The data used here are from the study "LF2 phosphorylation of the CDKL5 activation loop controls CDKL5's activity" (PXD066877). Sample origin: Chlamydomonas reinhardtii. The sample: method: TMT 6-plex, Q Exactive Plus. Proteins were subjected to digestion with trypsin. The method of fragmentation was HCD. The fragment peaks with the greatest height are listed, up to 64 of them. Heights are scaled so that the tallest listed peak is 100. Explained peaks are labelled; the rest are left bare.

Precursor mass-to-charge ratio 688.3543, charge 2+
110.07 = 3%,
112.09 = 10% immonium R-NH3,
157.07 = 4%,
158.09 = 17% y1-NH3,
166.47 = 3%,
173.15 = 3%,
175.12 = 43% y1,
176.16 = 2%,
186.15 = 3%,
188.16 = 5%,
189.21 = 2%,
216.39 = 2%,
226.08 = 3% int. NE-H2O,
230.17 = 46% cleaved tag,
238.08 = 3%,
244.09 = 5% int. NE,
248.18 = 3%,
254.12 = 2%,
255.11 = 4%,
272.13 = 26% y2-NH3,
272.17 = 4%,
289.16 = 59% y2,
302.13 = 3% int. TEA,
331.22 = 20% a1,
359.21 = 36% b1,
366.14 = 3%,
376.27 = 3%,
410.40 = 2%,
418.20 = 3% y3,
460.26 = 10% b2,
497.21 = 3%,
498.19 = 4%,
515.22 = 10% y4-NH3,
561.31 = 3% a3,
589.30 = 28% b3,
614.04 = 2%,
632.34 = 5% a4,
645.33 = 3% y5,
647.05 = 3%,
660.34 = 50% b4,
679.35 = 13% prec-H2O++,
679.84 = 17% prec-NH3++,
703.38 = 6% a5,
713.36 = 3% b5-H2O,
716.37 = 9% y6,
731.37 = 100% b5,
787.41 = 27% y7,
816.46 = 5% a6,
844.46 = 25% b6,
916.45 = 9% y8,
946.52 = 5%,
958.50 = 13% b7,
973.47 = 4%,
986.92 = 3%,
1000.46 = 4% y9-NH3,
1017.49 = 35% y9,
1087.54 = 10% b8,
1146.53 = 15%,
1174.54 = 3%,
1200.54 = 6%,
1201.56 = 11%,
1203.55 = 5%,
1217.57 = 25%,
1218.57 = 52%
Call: [TMT6plex]-ETEAAINENR (0.99)
Calculated monoisotopic mass: 1374.6942 Da | Precursor mass error: -0.1 ppm | Bond coverage: 9 of 9 | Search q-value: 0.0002 | Residues the ladder does not order: none